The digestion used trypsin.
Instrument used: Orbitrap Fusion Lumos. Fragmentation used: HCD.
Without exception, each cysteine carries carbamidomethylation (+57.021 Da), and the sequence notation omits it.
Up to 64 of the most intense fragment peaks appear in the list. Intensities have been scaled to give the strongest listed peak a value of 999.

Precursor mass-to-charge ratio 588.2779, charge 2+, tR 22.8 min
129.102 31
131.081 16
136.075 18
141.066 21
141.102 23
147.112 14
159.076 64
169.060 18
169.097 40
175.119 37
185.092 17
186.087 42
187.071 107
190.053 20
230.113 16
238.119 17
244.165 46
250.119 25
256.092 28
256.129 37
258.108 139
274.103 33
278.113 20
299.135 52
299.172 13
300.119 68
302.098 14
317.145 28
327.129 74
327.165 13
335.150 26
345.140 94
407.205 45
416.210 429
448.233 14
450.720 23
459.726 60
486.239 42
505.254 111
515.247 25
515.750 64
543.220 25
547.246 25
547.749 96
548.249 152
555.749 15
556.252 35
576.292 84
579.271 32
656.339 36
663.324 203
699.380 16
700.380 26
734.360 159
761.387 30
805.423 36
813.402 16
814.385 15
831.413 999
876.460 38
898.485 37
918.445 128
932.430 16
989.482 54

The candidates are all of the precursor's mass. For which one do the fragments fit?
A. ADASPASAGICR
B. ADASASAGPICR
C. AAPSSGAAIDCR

Candidate A.

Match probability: 0.99
Peak assignments: [(141.102, "internal PA-CO"), (159.076, "a_2+"), (169.060, "b_2-H2O+"), (169.097, "internal PA"), (175.119, "y_1+"), (185.092, "internal SP"), (187.071, "b_2+"), (230.113, "a_3+"), (238.119, "internal ASP-H2O"), (256.092, "internal DAS-H2O"), (256.129, "internal ASP"), (258.108, "b_3+"), (274.103, "internal DAS"), (317.145, "a_4+"), (327.129, "b_4-H2O+"), (327.165, "internal ASPA"), (335.150, "y_2+"), (345.140, "b_4+"), (407.205, "y_8-H2O++"), (416.210, "y_8++"), (448.233, "y_3+"), (450.720, "y_9-H2O++"), (459.726, "y_9++"), (486.239, "y_10-H2O++"), (505.254, "y_4+"), (576.292, "y_5+"), (579.271, "precursor-H2O++"), (663.324, "y_6+"), (734.360, "y_7+"), (813.402, "y_8-H2O+"), (814.385, "y_8-NH3+"), (831.413, "y_8+"), (918.445, "y_9+"), (989.482, "y_10+")]